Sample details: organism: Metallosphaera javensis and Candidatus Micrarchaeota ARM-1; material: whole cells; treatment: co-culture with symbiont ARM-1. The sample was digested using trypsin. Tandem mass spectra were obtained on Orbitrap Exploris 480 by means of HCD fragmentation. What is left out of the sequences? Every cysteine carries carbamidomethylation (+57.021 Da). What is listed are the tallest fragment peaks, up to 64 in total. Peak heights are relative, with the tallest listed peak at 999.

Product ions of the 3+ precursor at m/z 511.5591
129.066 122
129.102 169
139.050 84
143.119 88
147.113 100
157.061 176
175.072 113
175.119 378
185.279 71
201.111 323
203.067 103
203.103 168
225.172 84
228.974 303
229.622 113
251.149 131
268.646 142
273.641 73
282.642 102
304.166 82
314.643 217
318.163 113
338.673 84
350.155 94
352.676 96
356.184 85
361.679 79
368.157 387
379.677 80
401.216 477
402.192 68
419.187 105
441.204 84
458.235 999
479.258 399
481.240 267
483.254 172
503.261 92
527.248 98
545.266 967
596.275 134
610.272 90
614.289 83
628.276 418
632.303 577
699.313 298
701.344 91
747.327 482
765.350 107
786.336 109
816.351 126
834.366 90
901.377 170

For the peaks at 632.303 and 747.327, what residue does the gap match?
The gap comes to 115.024. The residue that fits is asparagine (N) with deamidation, residue mass 115.027.

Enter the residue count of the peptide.
Residue count: 14.

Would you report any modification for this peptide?
Yes, oxidation on M5 and deamidation on N8.

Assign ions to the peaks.
458.235 y4
545.266 y5
632.303 y6
747.327 y7
401.216 y3
628.276 b5
368.157 b3
175.119 y1
201.111 y3^2
699.313 b6
481.240 b4
314.643 b5^2
157.061 SS-18 internal
901.377 b8
203.103 a2
251.149 HL internal
816.351 y8-18
229.622 y4^2
175.072 SS internal
786.336 b7
203.067 SN(+0.98) internal
527.248 y5-18
350.155 b6^2
610.272 b5-18
834.366 y8
441.204 y4-17
614.289 y6-18
304.166 y2

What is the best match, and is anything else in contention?
TEHLM(+15.99)ASN(+0.98)SSGPER
Chance of being right: 99%